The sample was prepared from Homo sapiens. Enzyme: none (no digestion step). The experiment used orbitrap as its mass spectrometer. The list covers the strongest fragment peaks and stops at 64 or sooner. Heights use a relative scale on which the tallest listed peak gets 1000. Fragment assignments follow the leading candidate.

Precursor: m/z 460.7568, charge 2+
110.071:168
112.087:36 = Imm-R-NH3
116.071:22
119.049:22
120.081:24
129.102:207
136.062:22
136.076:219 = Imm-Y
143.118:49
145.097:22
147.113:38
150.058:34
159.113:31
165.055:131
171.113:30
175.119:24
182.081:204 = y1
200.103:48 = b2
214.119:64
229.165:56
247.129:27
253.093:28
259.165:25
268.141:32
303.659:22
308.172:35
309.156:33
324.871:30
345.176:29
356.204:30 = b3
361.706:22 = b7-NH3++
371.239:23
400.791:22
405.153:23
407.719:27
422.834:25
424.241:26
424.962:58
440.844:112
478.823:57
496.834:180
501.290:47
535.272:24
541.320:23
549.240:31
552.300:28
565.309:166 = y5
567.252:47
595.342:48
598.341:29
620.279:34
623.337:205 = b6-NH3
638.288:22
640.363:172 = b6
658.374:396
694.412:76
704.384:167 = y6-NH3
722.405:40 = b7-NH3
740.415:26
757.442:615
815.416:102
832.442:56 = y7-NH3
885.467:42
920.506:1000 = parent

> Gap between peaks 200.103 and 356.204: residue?
Peak-to-peak difference 156.101; matches arginine (R), residue mass 156.101.

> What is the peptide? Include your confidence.
AQRGARVY (prob. 99%)

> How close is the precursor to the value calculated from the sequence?
m/z calculated: 460.7567. Resulting error: +0.3 ppm.

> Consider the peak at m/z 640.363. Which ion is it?
m/z 640.363 is labelled b6, which refers to the first 6 residues (AQRGAR), charge 1+.

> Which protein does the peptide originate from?
Retinol dehydrogenase 11 (RDH11, Q8TC12), residues 62 to 69.